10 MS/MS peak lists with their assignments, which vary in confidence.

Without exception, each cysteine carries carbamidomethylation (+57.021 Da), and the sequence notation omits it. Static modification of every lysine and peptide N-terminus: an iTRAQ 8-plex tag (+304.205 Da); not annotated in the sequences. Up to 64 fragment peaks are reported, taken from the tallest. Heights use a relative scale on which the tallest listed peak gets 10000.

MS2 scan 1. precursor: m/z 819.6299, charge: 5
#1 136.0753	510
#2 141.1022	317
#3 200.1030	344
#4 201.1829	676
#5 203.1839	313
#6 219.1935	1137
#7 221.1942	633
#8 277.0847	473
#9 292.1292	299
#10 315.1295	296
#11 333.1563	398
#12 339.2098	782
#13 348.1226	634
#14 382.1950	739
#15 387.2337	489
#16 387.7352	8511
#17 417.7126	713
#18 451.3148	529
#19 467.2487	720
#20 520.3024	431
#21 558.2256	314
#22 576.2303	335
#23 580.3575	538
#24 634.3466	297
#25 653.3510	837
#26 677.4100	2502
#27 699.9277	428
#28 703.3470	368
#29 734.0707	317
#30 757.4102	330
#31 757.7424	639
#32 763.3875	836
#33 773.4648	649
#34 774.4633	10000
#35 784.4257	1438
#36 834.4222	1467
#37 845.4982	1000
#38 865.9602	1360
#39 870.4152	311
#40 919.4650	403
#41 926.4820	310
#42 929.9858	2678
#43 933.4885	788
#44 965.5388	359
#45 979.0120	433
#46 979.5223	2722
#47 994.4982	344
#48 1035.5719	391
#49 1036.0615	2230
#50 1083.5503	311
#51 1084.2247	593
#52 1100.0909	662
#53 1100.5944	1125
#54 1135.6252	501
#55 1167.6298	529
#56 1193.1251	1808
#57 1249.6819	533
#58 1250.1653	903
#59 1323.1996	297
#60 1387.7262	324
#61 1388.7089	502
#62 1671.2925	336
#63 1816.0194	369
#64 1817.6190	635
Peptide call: NTNEAVSDKYQVLQADLM[+15.9949]EAFGQAAPPKE via the M+1 peak (85%); else NTNEAVSDKYQVLQADLM[+15.9949]EAFGQ[+0.9840]AAPPKE (15%)
The extra dalton could be deamidation or an isotope peak.
Calculated monoisotopic mass: 4092.1242 Da
Cleavages seen: 19 of 28
Residues the ladder does not order: N1-T2, S7-K9, E19-A24, K28-E29
What each peak is, assuming the first: imm Y at 136.08, int(QA) at 200.10, int(M[+15.9949]E) at 277.08, int(YQ) at 292.13, int(NEA) at 315.13, int(FGQ) at 333.16, y3++ at 339.21, int(M[+15.9949]EA) at 348.12, y4++ at 387.74, b2+ at 520.30, y2+ at 580.36, b3+ at 634.35, y3+ at 677.41, b4+ at 763.39, y4+ at 774.46, b9++ at 784.43, b5+ at 834.42, y5+ at 845.50, b10++ at 865.96, b11++ at 929.99, b6+ at 933.49, b12++ at 979.52, b13++ at 1036.06, b14++ at 1100.09, b14++ isotope at 1100.59, b15++ at 1135.63, b16++ at 1193.13, b17++ at 1249.68, b17++ isotope at 1250.17, b18++ at 1323.20

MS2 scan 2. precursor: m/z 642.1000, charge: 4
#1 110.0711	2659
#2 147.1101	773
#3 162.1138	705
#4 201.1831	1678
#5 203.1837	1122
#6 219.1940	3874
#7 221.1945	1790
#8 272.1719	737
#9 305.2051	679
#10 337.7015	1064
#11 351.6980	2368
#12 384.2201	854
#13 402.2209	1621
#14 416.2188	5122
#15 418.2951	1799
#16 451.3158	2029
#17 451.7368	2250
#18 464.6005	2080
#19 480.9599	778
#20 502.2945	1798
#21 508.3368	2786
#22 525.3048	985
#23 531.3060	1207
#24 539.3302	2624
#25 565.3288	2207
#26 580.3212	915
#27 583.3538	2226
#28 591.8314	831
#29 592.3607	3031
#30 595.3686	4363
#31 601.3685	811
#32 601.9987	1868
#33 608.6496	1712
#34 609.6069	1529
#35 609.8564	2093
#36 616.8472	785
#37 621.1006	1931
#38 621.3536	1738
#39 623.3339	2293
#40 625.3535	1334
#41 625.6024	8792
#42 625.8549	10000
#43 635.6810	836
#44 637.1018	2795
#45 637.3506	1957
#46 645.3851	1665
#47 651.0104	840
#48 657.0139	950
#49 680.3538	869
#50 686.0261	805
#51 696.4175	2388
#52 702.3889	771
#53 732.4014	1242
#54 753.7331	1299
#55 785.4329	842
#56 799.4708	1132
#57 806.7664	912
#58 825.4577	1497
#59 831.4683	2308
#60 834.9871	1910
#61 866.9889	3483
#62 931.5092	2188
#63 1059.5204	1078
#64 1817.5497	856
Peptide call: not identified

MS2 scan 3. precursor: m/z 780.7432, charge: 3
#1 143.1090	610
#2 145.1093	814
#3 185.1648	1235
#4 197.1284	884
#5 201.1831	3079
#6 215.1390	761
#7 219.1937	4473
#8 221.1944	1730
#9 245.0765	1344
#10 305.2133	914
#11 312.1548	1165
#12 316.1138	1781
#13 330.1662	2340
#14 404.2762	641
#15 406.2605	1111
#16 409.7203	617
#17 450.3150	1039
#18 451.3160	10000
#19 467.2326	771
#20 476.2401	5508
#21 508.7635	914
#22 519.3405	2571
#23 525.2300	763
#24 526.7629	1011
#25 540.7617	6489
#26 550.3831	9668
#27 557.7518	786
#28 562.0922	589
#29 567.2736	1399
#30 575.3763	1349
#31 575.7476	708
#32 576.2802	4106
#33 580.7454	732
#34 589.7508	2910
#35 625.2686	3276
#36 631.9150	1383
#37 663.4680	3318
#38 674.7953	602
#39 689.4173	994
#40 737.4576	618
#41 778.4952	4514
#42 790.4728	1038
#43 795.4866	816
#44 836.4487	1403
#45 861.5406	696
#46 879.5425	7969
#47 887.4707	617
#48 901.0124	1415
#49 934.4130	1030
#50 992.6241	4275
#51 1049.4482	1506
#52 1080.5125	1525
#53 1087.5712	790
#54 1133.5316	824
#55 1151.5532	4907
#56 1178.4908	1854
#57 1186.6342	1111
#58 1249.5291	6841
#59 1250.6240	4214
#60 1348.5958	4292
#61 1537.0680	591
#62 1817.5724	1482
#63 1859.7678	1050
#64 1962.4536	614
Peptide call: TIS[+79.9663]TM[+15.9949]DEAVITDLVK (80%); else TIST[+79.9663]M[+15.9949]DEAVITDLVK (20%)
The fragments leave the site open.
What each peak is, assuming the first: int(IT-H2O) at 197.13, int(IT) at 215.14, int(DE) at 245.08, cleaved tag at 305.21, int(ITD-H2O) at 312.15, int(DEA) at 316.11, int(ITD) at 330.17, b1+ at 406.26, y1+ at 451.32, b2+ at 519.34, y2+ at 550.38, y3+ at 663.47, b4-H3PO4+ at 689.42, y4+ at 778.50, b5-H3PO4+ at 836.45, y5+ at 879.54, y6+ at 992.62, b6+ at 1049.45, b7-H3PO4+ at 1080.51, b8-H3PO4+ at 1151.55, b7+ at 1178.49, b8+ at 1249.53, b9-H3PO4+ at 1250.62, b9+ at 1348.60

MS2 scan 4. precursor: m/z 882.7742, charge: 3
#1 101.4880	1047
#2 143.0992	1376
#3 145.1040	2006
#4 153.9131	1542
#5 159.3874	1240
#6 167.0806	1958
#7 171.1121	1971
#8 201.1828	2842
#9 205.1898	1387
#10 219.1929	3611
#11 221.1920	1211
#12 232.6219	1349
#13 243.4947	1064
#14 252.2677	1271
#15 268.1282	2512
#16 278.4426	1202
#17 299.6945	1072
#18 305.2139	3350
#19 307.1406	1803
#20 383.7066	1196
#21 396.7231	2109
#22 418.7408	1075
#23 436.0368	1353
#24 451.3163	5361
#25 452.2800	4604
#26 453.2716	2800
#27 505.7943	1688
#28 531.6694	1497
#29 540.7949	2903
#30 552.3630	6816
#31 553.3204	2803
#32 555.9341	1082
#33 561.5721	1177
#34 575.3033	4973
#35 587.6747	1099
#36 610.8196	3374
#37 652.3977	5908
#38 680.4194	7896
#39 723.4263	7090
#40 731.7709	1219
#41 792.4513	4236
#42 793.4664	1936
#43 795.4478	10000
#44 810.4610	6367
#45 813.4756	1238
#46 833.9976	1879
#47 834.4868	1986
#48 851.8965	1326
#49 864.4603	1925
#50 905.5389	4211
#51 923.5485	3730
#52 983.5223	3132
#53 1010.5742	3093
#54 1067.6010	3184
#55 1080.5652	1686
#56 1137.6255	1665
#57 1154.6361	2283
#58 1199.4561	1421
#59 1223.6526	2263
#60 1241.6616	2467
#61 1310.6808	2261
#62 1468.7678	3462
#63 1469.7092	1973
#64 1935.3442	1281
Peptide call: unknown

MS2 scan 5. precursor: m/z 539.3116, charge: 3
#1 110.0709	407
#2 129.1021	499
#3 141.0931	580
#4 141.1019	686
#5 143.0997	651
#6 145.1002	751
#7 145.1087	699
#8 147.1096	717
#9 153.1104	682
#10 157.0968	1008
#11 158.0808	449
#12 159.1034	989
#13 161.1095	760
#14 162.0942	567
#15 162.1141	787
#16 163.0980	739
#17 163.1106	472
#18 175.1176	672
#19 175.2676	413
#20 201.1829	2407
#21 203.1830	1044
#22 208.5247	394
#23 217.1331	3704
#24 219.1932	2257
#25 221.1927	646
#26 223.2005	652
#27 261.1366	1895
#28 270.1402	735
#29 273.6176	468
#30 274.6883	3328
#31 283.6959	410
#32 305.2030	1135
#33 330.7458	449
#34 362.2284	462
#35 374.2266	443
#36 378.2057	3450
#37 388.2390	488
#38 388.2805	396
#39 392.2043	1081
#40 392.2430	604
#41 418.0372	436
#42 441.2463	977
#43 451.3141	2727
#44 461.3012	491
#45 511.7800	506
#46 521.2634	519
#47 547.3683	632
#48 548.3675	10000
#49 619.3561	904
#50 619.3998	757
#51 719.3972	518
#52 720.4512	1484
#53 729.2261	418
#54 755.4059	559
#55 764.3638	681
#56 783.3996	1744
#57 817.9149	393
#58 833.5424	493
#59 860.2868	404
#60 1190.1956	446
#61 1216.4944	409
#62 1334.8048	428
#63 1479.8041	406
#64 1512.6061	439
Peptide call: SM[+15.9949]PFLTAPK (99%)
Calculated monoisotopic mass: 1614.9265 Da
Precursor mass error: -8.3 ppm
Cleavages seen: 6 of 8
Residues the ladder does not order: M2-F4
What each peak is: int(TAP) at 270.14, y2++ at 274.69, b1+ at 392.24, y1+ at 451.31, b2-H2O+ at 521.26, y2+ at 548.37, y3+ at 619.40, b4-CH4SO+ at 719.40, y4+ at 720.45, a4+ at 755.41, b4+ at 783.40, y5+ at 833.54

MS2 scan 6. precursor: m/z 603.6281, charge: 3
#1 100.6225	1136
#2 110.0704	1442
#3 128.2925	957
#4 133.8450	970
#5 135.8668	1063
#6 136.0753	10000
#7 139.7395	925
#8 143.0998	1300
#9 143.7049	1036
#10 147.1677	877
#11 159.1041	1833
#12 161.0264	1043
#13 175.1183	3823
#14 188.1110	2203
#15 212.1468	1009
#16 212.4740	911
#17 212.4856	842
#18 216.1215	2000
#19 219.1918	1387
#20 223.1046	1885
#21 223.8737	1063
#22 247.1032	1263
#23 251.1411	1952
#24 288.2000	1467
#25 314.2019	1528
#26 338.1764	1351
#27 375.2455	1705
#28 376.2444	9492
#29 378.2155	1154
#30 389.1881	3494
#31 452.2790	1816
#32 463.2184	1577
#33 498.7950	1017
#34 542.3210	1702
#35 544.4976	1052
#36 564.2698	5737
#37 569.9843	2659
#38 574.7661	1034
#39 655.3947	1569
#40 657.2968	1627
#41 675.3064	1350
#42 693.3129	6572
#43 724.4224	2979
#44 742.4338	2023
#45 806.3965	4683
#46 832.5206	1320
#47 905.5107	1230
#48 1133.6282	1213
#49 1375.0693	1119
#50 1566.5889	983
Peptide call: APS[+79.9663]ISYIETSSNR (75%); else APSIS[+79.9663]YIETSSNR (25%)
The fragments leave the site open.
What each peak is, assuming the first: imm Y at 136.08, y1+ at 175.12, b1+ at 376.24, y4+ at 463.22, b3-H3PO4+ at 542.32, y5+ at 564.27, y6-H2O+ at 675.31, y6+ at 693.31, b5-H3PO4+ at 742.43, y7+ at 806.40

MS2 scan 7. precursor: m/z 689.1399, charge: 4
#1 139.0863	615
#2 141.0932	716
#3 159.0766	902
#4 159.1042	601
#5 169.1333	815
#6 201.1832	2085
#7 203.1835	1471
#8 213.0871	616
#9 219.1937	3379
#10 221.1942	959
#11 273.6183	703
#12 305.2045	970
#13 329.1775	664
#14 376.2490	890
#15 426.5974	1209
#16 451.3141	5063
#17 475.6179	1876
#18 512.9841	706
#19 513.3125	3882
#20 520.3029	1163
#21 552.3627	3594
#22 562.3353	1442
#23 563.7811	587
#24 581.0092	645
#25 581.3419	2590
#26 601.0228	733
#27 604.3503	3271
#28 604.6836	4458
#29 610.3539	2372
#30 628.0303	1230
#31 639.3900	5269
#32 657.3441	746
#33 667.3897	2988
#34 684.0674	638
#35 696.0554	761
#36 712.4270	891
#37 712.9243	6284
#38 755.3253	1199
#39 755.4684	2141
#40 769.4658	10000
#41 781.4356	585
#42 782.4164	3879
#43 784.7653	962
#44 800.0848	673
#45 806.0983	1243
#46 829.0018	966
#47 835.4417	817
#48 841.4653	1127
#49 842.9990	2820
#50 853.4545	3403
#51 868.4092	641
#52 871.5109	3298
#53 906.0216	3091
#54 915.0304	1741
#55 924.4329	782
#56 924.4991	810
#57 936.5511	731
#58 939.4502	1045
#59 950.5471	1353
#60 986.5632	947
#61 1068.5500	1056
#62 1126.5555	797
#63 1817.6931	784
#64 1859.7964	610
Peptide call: KRPATDFLFGSAADDTK via the M+1 peak (99%)
Calculated monoisotopic mass: 2751.5324 Da
Cleavages seen: 11 of 16
Residues the ladder does not order: K1-D6
What each peak is: int(SA) at 159.08, b6+++ at 426.60, y1+ at 451.31, b7+++ at 475.62, b8+++ at 513.31, y2+ at 552.36, b9+++ at 562.34, b10+++ at 581.34, b11+++ at 610.35, b6++ at 639.39, y3+ at 667.39, b14+++ at 696.06, b7++ at 712.92, b8++ at 769.47, y4+ at 782.42, y5-H2O+ at 835.44, b9++ at 843.00, y5+ at 853.45, b10++ at 871.51, b11-H2O++ at 906.02, b11++ at 915.03, b12++ at 950.55, y8+ at 1068.55

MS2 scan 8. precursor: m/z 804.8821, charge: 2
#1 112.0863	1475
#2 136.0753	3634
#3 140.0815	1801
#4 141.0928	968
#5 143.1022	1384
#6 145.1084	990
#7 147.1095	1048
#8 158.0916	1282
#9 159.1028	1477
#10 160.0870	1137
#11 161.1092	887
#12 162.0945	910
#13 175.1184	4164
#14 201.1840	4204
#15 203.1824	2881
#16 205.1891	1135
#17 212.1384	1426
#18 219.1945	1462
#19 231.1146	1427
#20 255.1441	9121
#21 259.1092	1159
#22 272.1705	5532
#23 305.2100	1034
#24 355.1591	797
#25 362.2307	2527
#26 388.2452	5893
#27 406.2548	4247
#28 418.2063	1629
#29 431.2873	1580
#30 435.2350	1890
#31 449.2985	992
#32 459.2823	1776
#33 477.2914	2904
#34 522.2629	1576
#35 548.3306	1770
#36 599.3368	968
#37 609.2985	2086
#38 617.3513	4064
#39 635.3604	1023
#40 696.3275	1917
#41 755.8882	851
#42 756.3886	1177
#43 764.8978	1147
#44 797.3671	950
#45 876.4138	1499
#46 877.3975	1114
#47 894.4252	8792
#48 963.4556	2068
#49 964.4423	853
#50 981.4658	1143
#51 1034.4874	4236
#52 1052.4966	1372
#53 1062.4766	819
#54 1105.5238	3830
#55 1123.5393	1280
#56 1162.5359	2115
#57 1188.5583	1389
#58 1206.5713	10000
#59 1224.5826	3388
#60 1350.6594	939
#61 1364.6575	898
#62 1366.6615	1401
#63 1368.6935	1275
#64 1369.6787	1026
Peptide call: TAAS[+79.9663]PTSSSYPR (98%)
Calculated monoisotopic mass: 1607.7499 Da
Precursor mass error: -0.2 ppm
Cleavages seen: 11 of 11
Residues the ladder does not order: none
What each peak is: imm R-NH3 at 112.09, imm Y at 136.08, y1-NH3+ at 158.09, y1+ at 175.12, y2-NH3+ at 255.14, y2+ at 272.17, cleaved tag at 305.21, b1+ at 406.25, y3-NH3+ at 418.21, y3+ at 435.24, a2+ at 449.30, b2-H2O+ at 459.28, b2+ at 477.29, y4+ at 522.26, b3+ at 548.33, y5+ at 609.30, b4-H3PO4+ at 617.35, y6+ at 696.33, p-H3PO4++ at 755.89, p-H3PO4++ isotope at 756.39, y7+ at 797.37, y8-H2O+ at 876.41, y8-NH3+ at 877.40, y8+ at 894.43, y9-H3PO4+ at 963.46, y10-H3PO4+ at 1034.49, y11-H3PO4+ at 1105.52

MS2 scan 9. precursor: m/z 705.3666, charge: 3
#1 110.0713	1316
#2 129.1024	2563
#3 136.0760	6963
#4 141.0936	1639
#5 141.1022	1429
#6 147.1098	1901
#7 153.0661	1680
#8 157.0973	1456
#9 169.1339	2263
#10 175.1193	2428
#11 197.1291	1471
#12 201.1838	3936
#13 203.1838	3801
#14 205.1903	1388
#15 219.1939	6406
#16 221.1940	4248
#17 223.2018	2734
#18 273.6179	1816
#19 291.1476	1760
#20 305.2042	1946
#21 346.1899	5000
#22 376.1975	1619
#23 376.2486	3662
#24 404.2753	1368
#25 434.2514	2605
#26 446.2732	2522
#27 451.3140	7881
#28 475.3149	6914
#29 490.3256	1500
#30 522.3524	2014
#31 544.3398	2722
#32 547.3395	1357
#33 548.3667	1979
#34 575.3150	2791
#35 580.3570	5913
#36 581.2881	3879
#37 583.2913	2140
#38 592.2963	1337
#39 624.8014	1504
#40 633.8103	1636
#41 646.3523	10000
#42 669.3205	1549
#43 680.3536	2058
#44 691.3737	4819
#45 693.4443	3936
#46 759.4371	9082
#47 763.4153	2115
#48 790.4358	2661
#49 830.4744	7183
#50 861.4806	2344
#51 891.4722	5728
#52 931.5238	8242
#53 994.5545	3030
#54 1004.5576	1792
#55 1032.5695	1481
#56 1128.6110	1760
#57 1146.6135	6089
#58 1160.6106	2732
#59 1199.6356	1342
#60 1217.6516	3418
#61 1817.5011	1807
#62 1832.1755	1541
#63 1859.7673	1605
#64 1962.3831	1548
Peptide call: ELTDQLSSY[+79.9663]LEK (45%); else ELTDQLS[+79.9663]SYLEK (30%); else ELTDQLSS[+79.9663]YLEK (25%)
The fragments leave the site open.
What each peak is, assuming the first: imm Y at 136.08, b1+ at 434.25, y1+ at 451.31, b2+ at 547.34, y2+ at 580.36, y3+ at 693.44, b4+ at 763.42, b5+ at 891.47, b6+ at 1004.56, b8-H2O+ at 1160.61

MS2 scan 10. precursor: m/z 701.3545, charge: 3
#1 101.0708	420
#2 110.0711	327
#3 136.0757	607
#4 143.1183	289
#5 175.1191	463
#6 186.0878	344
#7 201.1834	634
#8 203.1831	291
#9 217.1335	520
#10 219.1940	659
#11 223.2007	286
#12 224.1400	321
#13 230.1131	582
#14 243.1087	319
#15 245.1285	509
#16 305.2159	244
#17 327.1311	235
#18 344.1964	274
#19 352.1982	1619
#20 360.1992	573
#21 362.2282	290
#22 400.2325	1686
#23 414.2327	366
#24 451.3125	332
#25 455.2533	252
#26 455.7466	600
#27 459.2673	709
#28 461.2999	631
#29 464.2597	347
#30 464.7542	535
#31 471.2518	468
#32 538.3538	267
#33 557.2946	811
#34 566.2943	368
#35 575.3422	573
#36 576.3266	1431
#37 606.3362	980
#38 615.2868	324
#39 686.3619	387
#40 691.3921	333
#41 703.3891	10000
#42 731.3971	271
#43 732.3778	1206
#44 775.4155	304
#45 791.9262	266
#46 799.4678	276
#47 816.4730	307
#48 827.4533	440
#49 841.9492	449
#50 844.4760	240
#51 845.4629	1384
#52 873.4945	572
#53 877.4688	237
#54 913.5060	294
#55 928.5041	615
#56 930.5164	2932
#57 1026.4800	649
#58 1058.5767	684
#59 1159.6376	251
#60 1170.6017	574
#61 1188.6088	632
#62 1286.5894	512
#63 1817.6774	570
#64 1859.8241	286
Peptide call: not identified

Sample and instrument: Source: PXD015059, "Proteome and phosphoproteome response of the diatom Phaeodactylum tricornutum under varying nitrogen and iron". Material from Phaeodactylum tricornutum was analysed. Analysis was carried out on LTQ Orbitrap Velos.